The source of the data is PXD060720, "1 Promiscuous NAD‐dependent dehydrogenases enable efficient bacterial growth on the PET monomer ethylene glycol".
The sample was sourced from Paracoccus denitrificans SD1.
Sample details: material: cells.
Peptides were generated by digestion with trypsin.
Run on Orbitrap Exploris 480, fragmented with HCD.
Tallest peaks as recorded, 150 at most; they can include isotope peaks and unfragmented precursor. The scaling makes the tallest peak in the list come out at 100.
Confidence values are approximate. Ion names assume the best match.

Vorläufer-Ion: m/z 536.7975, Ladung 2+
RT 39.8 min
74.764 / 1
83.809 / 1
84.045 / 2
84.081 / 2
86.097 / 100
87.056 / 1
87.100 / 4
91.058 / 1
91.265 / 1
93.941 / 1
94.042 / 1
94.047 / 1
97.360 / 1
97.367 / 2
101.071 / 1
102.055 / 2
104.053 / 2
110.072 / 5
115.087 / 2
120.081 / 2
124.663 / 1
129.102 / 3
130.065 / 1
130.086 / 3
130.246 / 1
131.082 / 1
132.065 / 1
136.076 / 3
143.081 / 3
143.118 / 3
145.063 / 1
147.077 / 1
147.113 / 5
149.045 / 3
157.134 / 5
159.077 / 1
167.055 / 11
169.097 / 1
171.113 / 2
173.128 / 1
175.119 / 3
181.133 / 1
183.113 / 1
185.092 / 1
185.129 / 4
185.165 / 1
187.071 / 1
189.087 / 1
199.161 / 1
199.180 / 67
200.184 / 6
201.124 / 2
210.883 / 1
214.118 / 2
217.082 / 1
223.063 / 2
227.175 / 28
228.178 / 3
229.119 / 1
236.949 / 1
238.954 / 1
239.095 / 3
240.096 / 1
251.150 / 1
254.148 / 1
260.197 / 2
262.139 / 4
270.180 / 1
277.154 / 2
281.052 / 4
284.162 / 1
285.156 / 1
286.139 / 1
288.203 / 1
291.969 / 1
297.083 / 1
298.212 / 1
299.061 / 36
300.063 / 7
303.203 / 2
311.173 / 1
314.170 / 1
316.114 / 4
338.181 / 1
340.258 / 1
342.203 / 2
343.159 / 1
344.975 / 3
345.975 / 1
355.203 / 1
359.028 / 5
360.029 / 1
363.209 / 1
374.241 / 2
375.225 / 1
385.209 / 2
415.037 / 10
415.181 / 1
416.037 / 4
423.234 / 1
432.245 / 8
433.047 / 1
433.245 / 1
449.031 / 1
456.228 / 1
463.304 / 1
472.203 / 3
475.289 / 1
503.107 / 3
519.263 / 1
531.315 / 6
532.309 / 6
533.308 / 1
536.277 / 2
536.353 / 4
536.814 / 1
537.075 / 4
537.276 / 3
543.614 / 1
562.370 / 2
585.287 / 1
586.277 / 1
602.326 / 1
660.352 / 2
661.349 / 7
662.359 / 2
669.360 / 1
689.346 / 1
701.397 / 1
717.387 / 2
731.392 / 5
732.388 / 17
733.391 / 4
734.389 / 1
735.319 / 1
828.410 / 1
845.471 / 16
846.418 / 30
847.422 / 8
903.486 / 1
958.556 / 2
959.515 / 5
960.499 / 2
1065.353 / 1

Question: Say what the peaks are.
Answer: 147.113: y1, 262.139: y2, 375.225: y3, 432.245: y4, 531.315: y5, 660.352: y6, 731.392: y7, 846.418: y8, 227.175: b2, 342.203: b3, 129.102: y1-18, 130.086: y1-17, 828.410: y8-18, 199.180: a2, 143.118: int GI-28, 159.077: int DA-28, 171.113: int GI, 187.071: int DA, 201.124: int ID-28, 229.119: int ID, 270.180: int VGI, 286.139: int EVG, 316.114: int DAE, 385.209: int VGID, 415.181: int DAEV, 84.045: imm E-18, 84.081: imm K-17, 86.097: imm L/I, 102.055: imm E, 87.100: imm L/I iso1, 200.184: a2 iso1, 228.178: b2 iso1, 433.245: y4 iso1, 847.422: y8 iso1

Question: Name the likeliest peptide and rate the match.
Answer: LIDAEVGIDK
Match confidence: 0.99
Likely interfering peptide: ILIAEGTAGVK, charge 2, m/z 536.32; its peaks: 303.203: y3, 340.258: b3, 374.241: y4, 475.289: y5, 532.309: y6, 661.349: y7, 732.388: y8, 845.471: y9, 958.556: y10